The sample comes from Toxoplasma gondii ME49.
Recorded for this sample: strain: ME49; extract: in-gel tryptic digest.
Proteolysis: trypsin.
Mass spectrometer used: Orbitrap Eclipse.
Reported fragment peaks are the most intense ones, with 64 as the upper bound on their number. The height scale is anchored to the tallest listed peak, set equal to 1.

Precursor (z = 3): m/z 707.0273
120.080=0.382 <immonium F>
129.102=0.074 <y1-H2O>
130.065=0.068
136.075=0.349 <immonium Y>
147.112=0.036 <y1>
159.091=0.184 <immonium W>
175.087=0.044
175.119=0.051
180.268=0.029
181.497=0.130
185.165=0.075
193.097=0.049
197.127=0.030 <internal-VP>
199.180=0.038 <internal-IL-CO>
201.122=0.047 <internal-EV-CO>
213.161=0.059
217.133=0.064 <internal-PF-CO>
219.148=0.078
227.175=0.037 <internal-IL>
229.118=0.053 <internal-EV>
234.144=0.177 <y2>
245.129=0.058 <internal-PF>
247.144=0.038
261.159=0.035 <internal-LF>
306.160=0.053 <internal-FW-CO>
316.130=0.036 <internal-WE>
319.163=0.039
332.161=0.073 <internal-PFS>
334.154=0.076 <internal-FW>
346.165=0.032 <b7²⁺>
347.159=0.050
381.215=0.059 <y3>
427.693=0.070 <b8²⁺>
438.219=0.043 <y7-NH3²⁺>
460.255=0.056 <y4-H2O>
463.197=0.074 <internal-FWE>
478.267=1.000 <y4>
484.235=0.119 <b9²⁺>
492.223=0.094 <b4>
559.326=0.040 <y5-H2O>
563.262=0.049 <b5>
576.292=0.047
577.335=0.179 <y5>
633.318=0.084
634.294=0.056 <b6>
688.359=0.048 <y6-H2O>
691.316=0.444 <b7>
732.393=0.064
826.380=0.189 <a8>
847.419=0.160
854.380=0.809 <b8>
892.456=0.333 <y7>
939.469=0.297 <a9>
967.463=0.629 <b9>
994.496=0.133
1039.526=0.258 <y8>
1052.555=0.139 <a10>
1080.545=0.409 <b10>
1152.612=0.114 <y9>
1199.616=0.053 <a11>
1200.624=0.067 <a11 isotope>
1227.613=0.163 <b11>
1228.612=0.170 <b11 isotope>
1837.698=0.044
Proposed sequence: RGYDAAGYILFWEVPFSK
Reliability: very strong, 99%
Modifications: none
Error: +1.2 ppm
Intensity explained: 86%
Backbone bonds with an ion: 13 of 17
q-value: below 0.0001
Protein: DEAD/DEAH box helicase domain-containing protein (TGME49_294350, A0A125YTI6)
Measured neutral mass: 2118.060 Da
Order not fixed by the main ion series: R1-D4, W12-E13